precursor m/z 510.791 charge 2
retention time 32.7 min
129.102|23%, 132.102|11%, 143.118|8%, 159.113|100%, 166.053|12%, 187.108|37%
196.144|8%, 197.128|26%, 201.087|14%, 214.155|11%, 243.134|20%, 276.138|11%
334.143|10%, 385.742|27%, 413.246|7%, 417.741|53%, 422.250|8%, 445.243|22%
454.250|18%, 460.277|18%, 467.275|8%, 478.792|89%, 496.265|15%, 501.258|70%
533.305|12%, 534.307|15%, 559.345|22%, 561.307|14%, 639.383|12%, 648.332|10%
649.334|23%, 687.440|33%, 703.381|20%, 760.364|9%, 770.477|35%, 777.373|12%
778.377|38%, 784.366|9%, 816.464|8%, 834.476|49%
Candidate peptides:
#1 SVM(ox)KVKAEL (prob. 99%)
Mods: oxidation on M3 | Backbone bonds with an ion: 6 of 8 | Organism: Homo sapiens | Neutral mass: 1019.567 Da | Residues whose order the peaks leave open: K6-E8
Peak assignments: 132.102 = y1, 159.113 = a2, 187.108 = b2, 201.087 = internal-AE, 243.134 = y2-18, 276.138 = internal-M(ox)K, 334.143 = b3, 385.742 = y7-64^2+, 417.741 = y7^2+, 445.243 = b8^2+, 460.277 = y4, 467.275 = y8^2+, 478.792 = prec-64^2+, 559.345 = y5, 561.307 = b5, 687.440 = y6, 770.477 = y7-64, 816.464 = y7-18, 834.476 = y7

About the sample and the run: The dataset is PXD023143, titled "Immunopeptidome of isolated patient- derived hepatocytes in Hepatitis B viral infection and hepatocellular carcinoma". Biological source: Homo sapiens. Data were acquired on peptides that had not been treated with a protease. The instrument was Orbitrap Fusion Lumos, and the fragmentation method was HCD.